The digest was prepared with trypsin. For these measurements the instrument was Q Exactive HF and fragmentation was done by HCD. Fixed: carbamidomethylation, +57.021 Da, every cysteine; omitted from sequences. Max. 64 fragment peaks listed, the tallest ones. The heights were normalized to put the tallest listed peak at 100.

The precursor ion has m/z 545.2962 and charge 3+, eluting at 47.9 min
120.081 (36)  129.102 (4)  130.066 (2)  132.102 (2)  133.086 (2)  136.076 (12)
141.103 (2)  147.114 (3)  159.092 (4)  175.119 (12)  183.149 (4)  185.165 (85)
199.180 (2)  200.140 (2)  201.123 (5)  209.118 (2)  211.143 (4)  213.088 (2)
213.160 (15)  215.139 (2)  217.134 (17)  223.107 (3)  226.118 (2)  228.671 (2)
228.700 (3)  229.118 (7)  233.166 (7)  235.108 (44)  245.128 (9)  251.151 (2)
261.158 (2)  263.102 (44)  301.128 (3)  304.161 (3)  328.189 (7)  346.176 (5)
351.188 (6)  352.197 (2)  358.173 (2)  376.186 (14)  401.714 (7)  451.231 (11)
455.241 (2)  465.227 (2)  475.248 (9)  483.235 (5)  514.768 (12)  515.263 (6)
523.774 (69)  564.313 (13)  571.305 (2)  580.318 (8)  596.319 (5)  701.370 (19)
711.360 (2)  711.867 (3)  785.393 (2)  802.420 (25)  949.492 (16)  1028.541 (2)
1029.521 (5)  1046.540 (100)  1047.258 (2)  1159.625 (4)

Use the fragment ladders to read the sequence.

Precursor m/z 545.2962, charge 3+, neutral mass 1632.867 Da.

The y ions, taken from the C-terminus, build up from water plus a proton (19.018):
y1 175.119: +156.101 = R
y2 304.161: +129.042 = E
y3 451.231: +147.070 = F
y4 564.313: +113.082 = L/I
y5 701.370: +137.057 = H
y6 802.420: +101.050 = T
y7 949.492: +147.072 = F
y8 1046.540: +97.048 = P
y9 1159.625: +113.085 = L/I
MH+ minus the last y ion: 474.25 = residues not identified by this step

Starting from a proton (1.007), the b series reads from the N-terminus:
b2 213.160: +212.153 = a gap consistent with L/I + V
b3 328.189: +115.029 = D
b4 475.248: +147.059 = F

Reading, N- to C-terminus: [gap 212.153]DFLPFTHLFER (unresolved stretches are given as masses). L is written for L/I.

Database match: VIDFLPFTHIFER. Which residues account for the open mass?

Gap 212.153 -> VI (212.152)
The whole peptide comes to 1632.866 Da, against 1632.867 measured.

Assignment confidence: very strong, 99%
Peak annotations: 175.119 is y1, 304.161 is y2, 451.231 is y3, 226.118 is y3++, 564.313 is y4, 701.370 is y5, 351.188 is y5++, 802.420 is y6, 401.714 is y6++, 949.492 is y7, 1046.540 is y8, 523.774 is y8++, 1159.625 is y9, 580.318 is y9++, 711.360 is y11++, 213.160 is b2, 328.189 is b3, 475.248 is b4, 785.393 is y6-NH3, 1028.541 is y8-H2O, 1029.521 is y8-NH3, 514.768 is y8-H2O++, 515.263 is y8-NH3++, 571.305 is y9-H2O++, 185.165 is a2, 183.149 is internal LP-CO, 201.123 is internal ID-CO, 211.143 is internal LP, 217.134 is internal PF-CO, 229.118 is internal ID, 233.166 is internal FL-CO, 235.108 is internal DF-CO, 245.128 is internal PF, 251.151 is internal HI, 261.158 is internal FL, 263.102 is internal DF, 346.176 is internal PFT, 352.197 is internal THI, 376.186 is internal IDF, 483.235 is internal PFTH, 596.319 is internal PFTHI, 120.081 is F immonium, 711.867 is y11++ isotope